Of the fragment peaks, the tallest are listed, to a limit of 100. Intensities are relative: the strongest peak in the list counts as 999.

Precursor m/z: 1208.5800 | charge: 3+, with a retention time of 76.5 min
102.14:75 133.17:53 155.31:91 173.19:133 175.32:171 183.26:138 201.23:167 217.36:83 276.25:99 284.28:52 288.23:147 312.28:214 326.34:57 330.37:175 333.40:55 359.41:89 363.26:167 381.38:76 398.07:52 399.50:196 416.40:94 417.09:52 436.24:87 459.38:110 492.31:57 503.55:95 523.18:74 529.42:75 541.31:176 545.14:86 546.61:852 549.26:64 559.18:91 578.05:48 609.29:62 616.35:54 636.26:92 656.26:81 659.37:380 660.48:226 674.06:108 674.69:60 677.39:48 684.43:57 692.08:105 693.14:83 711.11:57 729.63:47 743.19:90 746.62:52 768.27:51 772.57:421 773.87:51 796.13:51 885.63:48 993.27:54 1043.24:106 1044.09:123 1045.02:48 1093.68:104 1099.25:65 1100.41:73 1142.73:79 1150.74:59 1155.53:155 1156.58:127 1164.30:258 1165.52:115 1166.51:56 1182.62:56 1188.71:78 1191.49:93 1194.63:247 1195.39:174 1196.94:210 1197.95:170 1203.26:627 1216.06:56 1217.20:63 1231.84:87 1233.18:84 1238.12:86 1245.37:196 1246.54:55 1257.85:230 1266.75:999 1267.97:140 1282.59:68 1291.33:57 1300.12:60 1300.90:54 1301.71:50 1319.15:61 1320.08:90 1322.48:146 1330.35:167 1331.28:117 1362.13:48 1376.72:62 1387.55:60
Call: EAESC[Carbamidomethyl]DC[Carbamidomethyl]LQGFQLTHSLGGGTGSGMGTLLISK[Carbamyl]IR
Confidence in the match: 0.45
Not ruled out: EAESC[Carbamidomethyl]DC[Carbamidomethyl]LQGFQLTHSLGGGTGSGMGTLLLSK[Carbamyl]IR, probability 0.45
Leucine and isoleucine cannot be told apart here.
Observed mass: 3622.718 Da
What each peak is (best match):
  102.14 a1
  173.19 a2
  175.32 y1
  183.26 b2-H2O
  201.23 b2
  288.23 y2
  312.28 b3-H2O
  330.37 b3 or y5++
  417.09 b4
  459.38 y3
  529.42 y4-NH3
  546.61 y4
  659.37 y5
  772.57 y6
  796.13 y16++
  885.63 y7
  993.27 y20++
  1100.41 y22++
  1164.30 y23++
  1196.94 b23++
  1231.84 y11
  1238.12 y24++
  1291.33 b25++
  1330.35 y26++

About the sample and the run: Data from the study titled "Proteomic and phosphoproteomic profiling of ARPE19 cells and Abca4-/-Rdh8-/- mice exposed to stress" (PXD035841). Organisms in this study: Homo sapiens and Mus musculus. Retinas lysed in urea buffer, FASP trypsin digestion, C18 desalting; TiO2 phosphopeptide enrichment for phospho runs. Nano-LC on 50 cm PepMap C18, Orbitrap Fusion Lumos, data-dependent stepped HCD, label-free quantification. Recorded for this sample: genotype: Abca4-/-Rdh8-/- double knockout; material: retina. Peptides were produced with trypsin as the protease. The instrument was Orbitrap Fusion Lumos, and the fragmentation method was HCD. Fragments were measured at unit resolution, so match them within 0.5 m/z.